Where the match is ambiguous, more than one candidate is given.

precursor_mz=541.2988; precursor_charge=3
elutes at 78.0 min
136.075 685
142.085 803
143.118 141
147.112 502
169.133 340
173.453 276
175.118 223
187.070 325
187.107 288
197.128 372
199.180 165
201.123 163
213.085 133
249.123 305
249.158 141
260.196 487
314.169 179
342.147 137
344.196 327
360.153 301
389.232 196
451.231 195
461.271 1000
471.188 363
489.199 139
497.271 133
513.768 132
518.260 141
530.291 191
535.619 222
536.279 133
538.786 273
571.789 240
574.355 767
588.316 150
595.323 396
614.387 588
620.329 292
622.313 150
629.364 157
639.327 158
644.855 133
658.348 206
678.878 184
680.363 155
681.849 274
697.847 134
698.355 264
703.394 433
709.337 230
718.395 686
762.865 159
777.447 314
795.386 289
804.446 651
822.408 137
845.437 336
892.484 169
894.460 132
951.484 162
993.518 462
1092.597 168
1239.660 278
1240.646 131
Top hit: K(cm)PVFVTDYPKEIK (75%)
Assigned peaks: y1+ = 147.112, y2+ = 260.196, y3+ = 389.232, y5+ = 614.387, y6+ = 777.447, y7+ = 892.484, y8+ = 993.518, y8++ = 497.271, y9+ = 1092.597, y10+ = 1239.660, y10++ = 620.329, y12++ = 718.395, b4+ = 530.291, b5+ = 629.364, b7+ = 845.437, b11++ = 681.849, precursor-NH3+++ = 535.619, int PVF = 344.196, int YPKE = 518.260, Y immonium = 136.075

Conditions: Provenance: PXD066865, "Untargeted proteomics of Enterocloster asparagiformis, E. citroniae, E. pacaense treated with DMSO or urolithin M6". Sample conditions: material: cell lysate; treatment: vehicle (DMSO); time: 4 h. The peptides come from proteins digested with trypsin. Measured on Orbitrap Fusion.